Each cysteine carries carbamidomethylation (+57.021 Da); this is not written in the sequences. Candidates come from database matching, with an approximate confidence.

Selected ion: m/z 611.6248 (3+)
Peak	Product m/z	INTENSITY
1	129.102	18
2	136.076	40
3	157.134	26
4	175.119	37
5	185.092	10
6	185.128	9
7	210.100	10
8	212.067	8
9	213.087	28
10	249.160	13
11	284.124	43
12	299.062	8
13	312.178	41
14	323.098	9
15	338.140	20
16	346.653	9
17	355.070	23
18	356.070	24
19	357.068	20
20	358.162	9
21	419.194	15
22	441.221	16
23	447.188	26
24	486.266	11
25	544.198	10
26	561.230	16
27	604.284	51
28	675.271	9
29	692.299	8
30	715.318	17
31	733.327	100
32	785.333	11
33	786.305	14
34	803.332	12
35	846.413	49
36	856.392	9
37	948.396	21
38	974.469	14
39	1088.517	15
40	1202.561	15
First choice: LAPDAYNNQIEYEHR
Confidence in the match: secure
Mods: none | Chemical formula: C80H117N23O27 | Theoretical neutral mass: 1831.8489 Da | Matched intensity: 67% | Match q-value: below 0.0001 | Taxon: Homo sapiens | Neutral mass: 1831.853 Da
Assignments: 136.076 = Imm-Y | 157.134 = a2 | 175.119 = y1 | 185.092 = internal PD-CO | 185.128 = b2 | 213.087 = internal PD | 284.124 = internal APD | 312.178 = y2 | 358.162 = y5-H2O++ | 441.221 = y3 | 447.188 = internal PDAY | 561.230 = internal PDAYN | 604.284 = y4 | 675.271 = internal PDAYNN | 715.318 = y5-H2O | 733.327 = y5 | 846.413 = y6 | 974.469 = y7 | 1088.517 = y8 | 1202.561 = y9

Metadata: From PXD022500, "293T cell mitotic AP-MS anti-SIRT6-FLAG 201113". Sample species: Homo sapiens. The sample: strain: HEK293T; material: cells; treatment: paclitaxel (mitotic arrest); time: mitosis; medium: DMEM with 10% fetal bovine serum; extract: anti-FLAG immunoprecipitation, in-gel digest. The digestion used trypsin. Setup: Q Exactive HF, HCD.